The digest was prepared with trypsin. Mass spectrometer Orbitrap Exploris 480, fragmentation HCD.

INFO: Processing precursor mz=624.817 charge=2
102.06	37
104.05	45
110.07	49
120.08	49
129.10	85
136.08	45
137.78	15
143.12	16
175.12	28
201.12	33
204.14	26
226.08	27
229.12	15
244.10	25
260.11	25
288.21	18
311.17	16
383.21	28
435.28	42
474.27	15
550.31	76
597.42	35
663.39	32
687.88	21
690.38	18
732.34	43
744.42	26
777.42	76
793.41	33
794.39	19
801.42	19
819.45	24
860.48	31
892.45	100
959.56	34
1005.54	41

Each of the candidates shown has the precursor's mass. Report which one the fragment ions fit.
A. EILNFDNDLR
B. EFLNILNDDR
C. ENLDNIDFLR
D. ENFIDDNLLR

Select C (ENLDNIDFLR). The number of matched b and y ions is 2 for A, 1 for B, 9 for C and 4 for D.

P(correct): 99%
Fragment matches:
102.06  a(1)
120.08  imm. F
175.12  y(1)
226.08  b(2)-H2O
244.10  b(2)
288.21  y(2)
435.28  y(3)
550.31  y(4)
663.39  y(5)
777.42  y(6)
892.45  y(7)
1005.54  y(8)